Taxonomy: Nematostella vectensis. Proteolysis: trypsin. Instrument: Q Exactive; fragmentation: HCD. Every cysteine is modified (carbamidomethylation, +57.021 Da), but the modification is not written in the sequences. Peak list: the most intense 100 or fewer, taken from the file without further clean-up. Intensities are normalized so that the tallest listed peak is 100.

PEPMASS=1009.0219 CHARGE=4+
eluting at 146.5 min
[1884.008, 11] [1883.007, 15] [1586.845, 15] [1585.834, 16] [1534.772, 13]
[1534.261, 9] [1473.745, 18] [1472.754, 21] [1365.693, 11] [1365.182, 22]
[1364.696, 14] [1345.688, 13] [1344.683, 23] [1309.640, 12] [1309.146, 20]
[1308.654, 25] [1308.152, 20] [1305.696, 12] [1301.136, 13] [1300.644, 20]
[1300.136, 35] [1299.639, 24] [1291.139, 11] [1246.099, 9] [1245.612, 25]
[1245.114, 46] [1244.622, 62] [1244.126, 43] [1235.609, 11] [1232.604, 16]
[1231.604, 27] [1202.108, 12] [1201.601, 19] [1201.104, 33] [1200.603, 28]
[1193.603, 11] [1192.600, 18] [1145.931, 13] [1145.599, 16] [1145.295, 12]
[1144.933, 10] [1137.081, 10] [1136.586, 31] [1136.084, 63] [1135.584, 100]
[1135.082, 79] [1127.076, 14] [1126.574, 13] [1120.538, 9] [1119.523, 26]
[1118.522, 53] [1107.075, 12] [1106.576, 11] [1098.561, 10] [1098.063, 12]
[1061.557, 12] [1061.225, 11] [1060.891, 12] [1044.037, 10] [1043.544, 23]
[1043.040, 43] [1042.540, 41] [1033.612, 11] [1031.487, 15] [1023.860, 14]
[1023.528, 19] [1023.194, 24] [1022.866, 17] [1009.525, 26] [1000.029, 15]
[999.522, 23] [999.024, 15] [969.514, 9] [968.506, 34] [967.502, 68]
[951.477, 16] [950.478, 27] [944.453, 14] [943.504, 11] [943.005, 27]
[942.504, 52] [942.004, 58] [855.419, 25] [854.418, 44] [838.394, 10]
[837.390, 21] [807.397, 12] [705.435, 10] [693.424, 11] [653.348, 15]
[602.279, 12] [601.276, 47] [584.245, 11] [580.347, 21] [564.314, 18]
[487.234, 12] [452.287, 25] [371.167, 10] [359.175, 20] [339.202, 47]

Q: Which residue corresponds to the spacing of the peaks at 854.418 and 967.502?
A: The gap comes to 113.084. The residue that fits is leucine or isoleucine (L/I), residue mass 113.084.

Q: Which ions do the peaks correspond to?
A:
* 564.314 = y4
* 807.397 = y6 +QD
* 944.453 = y7 +H
* 1031.487 = y8 +S
* 1118.522 = y9 +S
* 1231.604 = y10 +I
* 1344.683 = y11 +L
* 1472.754 = y12 +Q
* 1585.834 = y13 +L
* 1883.007 = y16 +PSL
* 942.004 = y16(2+)
* 999.024 = y17(2+) +N
* 1042.540 = y18(2+) +S
* 1106.576 = y19(2+) +Q
* 1135.082 = y20(2+) +G
* 1200.603 = y21(2+) +M
* 1244.126 = y22(2+) +S
* 1308.152 = y23(2+) +Q
* 1364.696 = y24(2+) +L
* 1022.866 = y27(3+) +PQL
* 1144.933 = y31(3+)
* 359.175 = b3 +MVQ
* 487.234 = b4 +Q
* 601.276 = b5 +N
* 854.418 = b8 +PGV
* 967.502 = b9 +L
* 1192.600 = b11 +PQ
* 1305.696 = b12 +L
* 1098.063 = y19-NH3(2+)
* 1126.574 = y20-NH3(2+)
* 1235.609 = y22-NH3(2+)
* 1299.639 = y23-NH3(2+)
* 584.245 = b5-NH3
* 837.390 = b8-NH3
* 950.478 = b9-NH3
* 339.202 = LPQ internal
* 371.167 = QQN internal
* 452.287 = LPQL internal
* 580.347 = PQLLQ internal
* 602.279 = b5 iso1
* 838.394 = b8-NH3 iso1
* 855.419 = b8 iso1
* 942.504 = y16(2+) iso1
* 943.005 = y16(2+) iso2
* 943.504 = y16(2+) iso3
* 951.477 = b9-NH3 iso1
* 968.506 = b9 iso1
* 969.514 = b9 iso2
* 999.522 = y17(2+) iso1
* 1000.029 = y17(2+) iso2
* 1023.194 = y27(3+) iso1
* 1023.528 = y27(3+) iso2
* 1023.860 = y27(3+) iso3
* 1043.040 = y18(2+) iso1
* 1043.544 = y18(2+) iso2
* 1044.037 = y18(2+) iso3
* 1098.561 = y19-NH3(2+) iso1
* 1107.075 = y19(2+) iso1
* 1119.523 = y9 iso1
* 1127.076 = y20-NH3(2+) iso1
* 1135.584 = y20(2+) iso1
* 1136.084 = y20(2+) iso2
* 1136.586 = y20(2+) iso3
* 1193.603 = b11 iso1
* 1201.104 = y21(2+) iso1
* 1201.601 = y21(2+) iso2
* 1202.108 = y21(2+) iso3
* 1232.604 = y10 iso1
* 1244.622 = y22(2+) iso1
* 1245.114 = y22(2+) iso2
* 1245.612 = y22(2+) iso3
* 1300.136 = y23-NH3(2+) iso1
* 1300.644 = y23-NH3(2+) iso2
* 1301.136 = y23-NH3(2+) iso3
* 1308.654 = y23(2+) iso1
* 1309.146 = y23(2+) iso2
* 1309.640 = y23(2+) iso3
* 1345.688 = y11 iso1
* 1473.745 = y12 iso1
* 1586.845 = y13 iso1
* 1884.008 = y16 iso1

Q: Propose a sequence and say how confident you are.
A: MVQQNPGVLPQLLQSMGQSNPSLLQLISSHQDEFIR - 99%

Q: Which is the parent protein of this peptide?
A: UV excision repair protein RAD23 (NEMVEDRAFT_v1g246958, A7SRL4), residues 245 to 280.

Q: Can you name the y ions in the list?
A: y4, y6, y7, y8, y9, y10, y11, y12, y13, y16, y17, y18, y19, y20, y21, y22, y23, y24, y27 and y31.

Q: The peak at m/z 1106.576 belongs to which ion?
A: The peak at m/z 1106.576 is the ion y19(2+), which here means the last 19 residues (QSNPSLLQLISSHQDEFIR), charge 2+.

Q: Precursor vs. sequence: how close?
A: The m/z calculates to 1009.0213, so the error is +0.6 ppm.